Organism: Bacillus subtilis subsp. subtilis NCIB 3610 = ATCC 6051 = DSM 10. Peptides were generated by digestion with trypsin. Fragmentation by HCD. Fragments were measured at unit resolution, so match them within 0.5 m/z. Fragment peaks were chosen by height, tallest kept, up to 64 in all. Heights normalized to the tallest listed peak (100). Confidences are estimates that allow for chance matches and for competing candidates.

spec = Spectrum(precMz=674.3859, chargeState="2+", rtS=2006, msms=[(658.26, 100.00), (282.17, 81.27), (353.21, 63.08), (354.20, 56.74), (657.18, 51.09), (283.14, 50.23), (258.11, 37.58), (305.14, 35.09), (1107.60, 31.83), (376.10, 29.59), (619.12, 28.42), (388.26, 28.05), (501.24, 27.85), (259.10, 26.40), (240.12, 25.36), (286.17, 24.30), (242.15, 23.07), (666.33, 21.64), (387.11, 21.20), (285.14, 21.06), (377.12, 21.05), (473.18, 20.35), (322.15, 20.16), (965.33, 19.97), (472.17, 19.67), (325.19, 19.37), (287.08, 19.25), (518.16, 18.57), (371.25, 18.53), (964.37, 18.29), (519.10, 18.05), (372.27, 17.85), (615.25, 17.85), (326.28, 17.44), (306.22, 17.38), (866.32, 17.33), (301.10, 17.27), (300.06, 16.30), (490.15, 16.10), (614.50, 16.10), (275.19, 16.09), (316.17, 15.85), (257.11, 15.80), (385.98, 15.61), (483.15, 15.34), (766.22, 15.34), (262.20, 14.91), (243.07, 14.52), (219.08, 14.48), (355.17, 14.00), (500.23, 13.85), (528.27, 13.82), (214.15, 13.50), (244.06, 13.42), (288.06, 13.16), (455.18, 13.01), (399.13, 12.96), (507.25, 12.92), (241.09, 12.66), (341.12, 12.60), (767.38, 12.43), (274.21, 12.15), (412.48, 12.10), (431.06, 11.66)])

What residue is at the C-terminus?
Lysine (K)

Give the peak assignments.
a2 = 214.15 | b2 = 242.15 | y2-H2O = 257.11 | y2-NH3 = 258.11 | y2 = 275.19 | b3-NH3 = 282.17 | b4-NH3 = 353.21 | b5 = 483.15 | y4-H2O = 500.23 | y4-NH3 = 501.24 | y4 = 518.16 | y5 = 619.12 | y6 = 766.22

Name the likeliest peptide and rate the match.
KLGALVFTNEQK 0.99

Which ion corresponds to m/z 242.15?
m/z 242.15 is assigned as b2, that is, the first 2 residues (KL), charge 1+.

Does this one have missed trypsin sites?
Uncut after K1; total 1.